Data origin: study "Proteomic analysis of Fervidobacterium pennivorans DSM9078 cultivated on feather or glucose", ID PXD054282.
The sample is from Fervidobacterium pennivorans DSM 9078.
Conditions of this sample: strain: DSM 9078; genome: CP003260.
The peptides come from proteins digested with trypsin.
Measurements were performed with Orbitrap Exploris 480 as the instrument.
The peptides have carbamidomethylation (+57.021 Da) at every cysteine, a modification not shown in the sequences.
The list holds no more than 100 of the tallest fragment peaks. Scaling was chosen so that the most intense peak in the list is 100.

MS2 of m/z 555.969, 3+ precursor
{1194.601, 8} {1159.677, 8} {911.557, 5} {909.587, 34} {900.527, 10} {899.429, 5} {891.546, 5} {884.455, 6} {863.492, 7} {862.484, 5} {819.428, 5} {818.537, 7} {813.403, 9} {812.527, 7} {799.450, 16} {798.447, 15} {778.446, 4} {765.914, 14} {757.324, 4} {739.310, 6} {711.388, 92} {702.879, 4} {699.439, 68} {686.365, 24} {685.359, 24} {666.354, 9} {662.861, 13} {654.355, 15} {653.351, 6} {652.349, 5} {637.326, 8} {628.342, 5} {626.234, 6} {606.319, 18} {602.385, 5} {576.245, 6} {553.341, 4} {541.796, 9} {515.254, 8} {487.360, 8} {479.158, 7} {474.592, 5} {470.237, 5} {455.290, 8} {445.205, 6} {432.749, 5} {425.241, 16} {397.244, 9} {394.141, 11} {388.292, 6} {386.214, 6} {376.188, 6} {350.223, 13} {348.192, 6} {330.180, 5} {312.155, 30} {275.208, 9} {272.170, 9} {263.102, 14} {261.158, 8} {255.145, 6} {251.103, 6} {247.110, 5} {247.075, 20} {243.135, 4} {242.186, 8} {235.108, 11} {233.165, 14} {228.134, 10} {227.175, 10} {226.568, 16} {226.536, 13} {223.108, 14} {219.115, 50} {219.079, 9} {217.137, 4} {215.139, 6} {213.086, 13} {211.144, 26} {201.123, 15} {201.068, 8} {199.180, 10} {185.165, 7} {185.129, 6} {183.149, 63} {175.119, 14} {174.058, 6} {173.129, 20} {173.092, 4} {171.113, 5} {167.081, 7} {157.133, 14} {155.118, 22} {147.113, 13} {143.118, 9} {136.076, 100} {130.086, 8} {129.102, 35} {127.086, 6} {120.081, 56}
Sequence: MDFLSYPLPDVLKK
Posterior probability: 99%
Formula: C79H124N16O21S | Monoisotopic mass: 1664.8848 Da | Bond coverage: 11 of 13 | From protein: Transglutaminase-like enzyme, predicted cysteine protease (Ferpe_2004, H9UEV9) | Location: 4-17 | Taxon: Fervidobacterium pennivorans | Observed mass: 1664.885 Da | Stretches of unproven order: M1-D2, S5-Y6
Annotation: [(120.081, "imm(F)"), (129.102, "y1-H2O"), (130.086, "y1-NH3"), (136.076, "imm(Y)"), (147.113, "y1"), (219.079, "a2"), (247.075, "b2"), (275.208, "y2"), (312.155, "internal-PDV"), (330.180, "internal-FLS-H2O"), (348.192, "internal-FLS"), (350.223, "y6++"), (376.188, "internal-DFL"), (388.292, "y3"), (394.141, "b3"), (425.241, "internal-LPDV"), (455.290, "y8++"), (487.360, "y4"), (576.245, "b5-H2O"), (602.385, "y5"), (699.439, "y6"), (739.310, "b6-H2O"), (757.324, "b6"), (812.527, "y7"), (909.587, "y8"), (1159.677, "y10")]